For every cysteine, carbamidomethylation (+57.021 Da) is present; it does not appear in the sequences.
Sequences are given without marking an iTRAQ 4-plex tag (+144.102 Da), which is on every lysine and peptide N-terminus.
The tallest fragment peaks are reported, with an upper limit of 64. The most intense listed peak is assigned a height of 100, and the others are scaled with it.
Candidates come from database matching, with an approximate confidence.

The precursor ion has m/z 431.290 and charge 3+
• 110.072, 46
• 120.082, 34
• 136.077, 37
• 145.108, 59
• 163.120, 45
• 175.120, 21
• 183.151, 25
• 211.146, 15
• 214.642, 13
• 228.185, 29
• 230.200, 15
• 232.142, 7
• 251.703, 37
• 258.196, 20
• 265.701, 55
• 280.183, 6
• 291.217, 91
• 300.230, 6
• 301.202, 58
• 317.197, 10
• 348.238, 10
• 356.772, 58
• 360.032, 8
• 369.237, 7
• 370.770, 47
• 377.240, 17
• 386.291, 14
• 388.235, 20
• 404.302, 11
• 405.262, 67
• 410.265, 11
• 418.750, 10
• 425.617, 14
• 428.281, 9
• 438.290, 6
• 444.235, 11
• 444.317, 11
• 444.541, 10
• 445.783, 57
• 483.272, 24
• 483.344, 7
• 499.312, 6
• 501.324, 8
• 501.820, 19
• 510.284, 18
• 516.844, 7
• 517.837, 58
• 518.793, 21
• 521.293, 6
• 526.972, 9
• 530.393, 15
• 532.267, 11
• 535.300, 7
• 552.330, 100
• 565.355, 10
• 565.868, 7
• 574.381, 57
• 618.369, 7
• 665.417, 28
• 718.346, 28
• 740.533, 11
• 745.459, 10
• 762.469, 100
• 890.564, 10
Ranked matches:
1. LKPLFNK: 99%
Chemical formula: C54[13C]9H106N13[15N]3O12; Explained intensity: 46%; Cleavages seen: 6 of 6; Species: Homo sapiens; Observed mass: 1290.848 Da
Peaks accounted for: 762.469 y5; 552.330 y3; 291.217 y1; 405.262 y2; 517.837 y6++; 265.701 b2++; 370.770 b4++; 120.082 immonium F; 665.417 y4; 183.151 int(PL-CO); 388.235 y2-NH3; 258.196 b1; 211.146 int(PL); 530.393 b2; 230.200 a1; 425.617 precursor-NH3+++; 740.533 b4; 501.324 b6++; 535.300 y3-NH3; 483.344 int(KPL)

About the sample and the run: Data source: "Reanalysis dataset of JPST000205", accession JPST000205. Taxonomy: Homo sapiens. iTRAQ 4-plex labelled peptides from HCT116 clones, SCX fractionation, reversed-phase LC-MS/MS on LTQ Orbitrap Velos with HCD (and CID) fragmentation. Proteins were subjected to digestion with trypsin. Which instrument? LTQ Orbitrap Velos.